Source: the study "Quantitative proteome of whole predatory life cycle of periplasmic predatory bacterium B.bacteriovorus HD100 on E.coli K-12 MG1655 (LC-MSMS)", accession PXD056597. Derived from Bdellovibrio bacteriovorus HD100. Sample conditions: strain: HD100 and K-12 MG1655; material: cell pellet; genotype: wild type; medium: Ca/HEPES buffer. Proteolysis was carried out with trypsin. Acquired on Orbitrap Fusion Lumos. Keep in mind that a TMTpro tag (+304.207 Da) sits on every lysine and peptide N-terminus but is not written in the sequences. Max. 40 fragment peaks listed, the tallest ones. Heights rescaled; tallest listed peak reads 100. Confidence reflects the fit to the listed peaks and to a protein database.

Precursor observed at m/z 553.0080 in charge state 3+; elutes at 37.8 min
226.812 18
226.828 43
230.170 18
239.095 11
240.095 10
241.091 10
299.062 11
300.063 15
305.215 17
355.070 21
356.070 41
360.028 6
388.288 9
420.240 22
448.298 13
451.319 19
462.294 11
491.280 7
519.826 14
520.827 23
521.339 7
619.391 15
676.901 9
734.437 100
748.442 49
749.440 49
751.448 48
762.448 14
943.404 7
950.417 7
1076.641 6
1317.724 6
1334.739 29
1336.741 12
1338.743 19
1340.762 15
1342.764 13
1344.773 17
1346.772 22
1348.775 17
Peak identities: 451.319 (y1 +K) | 734.437 (y4 +PGE) | 619.391 (y6 2+ +AK) | 420.240 (b1 +D) | 491.280 (b2 +A) | 462.294 (b3 2+ +K) | 305.215 (whole tag)
Proposed peptides:
1. DAKPGEK [85%]
Mods: only the fixed ones
Precursor mass error: -0.4 ppm
Share of listed intensity explained: 24%
Order taken from the database: P4-E6